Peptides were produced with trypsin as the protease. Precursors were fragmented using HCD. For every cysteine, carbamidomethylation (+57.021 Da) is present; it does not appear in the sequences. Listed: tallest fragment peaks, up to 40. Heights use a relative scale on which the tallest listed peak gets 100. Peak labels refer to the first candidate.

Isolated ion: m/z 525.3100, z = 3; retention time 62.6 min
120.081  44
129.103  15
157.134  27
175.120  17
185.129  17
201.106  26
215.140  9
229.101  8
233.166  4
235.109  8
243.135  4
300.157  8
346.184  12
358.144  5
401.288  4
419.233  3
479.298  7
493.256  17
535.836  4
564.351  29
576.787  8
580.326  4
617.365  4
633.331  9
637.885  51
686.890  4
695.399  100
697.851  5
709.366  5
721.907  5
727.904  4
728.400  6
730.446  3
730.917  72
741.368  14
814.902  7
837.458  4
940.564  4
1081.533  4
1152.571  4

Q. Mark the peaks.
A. 730.446 y7, 479.298 y9++, 535.836 y10++, 564.351 y11++, 637.885 y12++, 695.399 y13++, 730.917 y14++, 185.129 b2, 300.157 b3, 129.103 y1-H2O, 940.564 y9-NH3, 686.890 y13-NH3++, 721.907 y14-H2O++, 157.134 a2, 120.081 immonium F

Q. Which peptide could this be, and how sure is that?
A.
1. LADFGLARAKSVPTK | confident, 99%